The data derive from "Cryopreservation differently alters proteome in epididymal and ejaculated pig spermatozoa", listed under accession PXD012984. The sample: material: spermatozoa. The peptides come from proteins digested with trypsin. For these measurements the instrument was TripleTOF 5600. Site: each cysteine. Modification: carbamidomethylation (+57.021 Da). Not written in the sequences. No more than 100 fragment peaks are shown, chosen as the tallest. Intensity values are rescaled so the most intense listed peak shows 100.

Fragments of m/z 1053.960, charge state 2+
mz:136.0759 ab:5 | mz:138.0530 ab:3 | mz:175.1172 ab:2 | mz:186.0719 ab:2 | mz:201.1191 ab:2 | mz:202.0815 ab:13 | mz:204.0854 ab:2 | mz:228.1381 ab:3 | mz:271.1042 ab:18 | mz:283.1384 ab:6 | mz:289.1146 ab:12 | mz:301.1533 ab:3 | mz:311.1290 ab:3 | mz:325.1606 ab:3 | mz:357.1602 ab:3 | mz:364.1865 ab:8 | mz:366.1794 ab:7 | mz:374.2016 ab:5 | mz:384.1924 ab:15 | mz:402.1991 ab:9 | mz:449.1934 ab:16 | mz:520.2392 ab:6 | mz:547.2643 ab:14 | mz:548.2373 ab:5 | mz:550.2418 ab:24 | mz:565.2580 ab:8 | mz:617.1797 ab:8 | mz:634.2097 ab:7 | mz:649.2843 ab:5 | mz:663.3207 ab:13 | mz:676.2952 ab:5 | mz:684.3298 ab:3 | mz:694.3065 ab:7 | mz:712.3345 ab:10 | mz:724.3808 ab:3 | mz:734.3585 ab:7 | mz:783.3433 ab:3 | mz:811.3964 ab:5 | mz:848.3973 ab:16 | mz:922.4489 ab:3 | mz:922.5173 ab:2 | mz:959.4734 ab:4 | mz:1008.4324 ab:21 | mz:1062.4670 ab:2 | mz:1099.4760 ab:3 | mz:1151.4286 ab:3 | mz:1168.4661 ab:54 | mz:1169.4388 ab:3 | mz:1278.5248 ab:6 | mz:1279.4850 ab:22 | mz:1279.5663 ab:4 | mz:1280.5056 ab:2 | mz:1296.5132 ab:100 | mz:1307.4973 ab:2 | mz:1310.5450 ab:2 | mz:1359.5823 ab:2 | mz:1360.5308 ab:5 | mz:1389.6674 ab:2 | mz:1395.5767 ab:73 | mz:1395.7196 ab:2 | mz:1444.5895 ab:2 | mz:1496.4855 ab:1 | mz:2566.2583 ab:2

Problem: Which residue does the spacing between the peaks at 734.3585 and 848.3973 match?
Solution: A gap of 114.0388 fits asparagine (N), residue mass 114.0429.

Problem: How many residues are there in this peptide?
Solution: Length: 17 residues.

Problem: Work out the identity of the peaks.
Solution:
mz,ion
175.1172,y1
449.1934,y3
550.2418,y4
663.3207,y5
734.3585,y6
848.3973,y7
1008.4324,y8
1168.4661,y9
1296.5132,y10
1395.5767,y11
202.0815,b2
289.1146,b3
402.1991,b4
565.2580,b5
712.3345,b6
811.3964,b7
1099.4760,b9
1444.5895,b12
1151.4286,y9-NH3
1278.5248,y10-H2O
1279.4850,y10-NH3
271.1042,b3-H2O
384.1924,b4-H2O
548.2373,b5-NH3
694.3065,b6-H2O
922.4489,b8-NH3
374.2016,a4
684.3298,a6
364.1865,internal SLY
136.0759,imm Y

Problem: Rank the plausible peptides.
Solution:
#1 SNSLYFVQCCNAITCNR 99%

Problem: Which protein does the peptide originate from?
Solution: UPAR/Ly6 domain-containing protein (A0A8D2C2K2), residues 93 to 109 (shared; other genes: 3).

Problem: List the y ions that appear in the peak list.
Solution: y1, y3, y4, y5, y6, y7, y8, y9, y10 and y11.

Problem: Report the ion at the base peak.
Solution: The signal at m/z 1296.5132 corresponds to y10, namely the last 10 residues (QCCNAITCNR), charge 1+.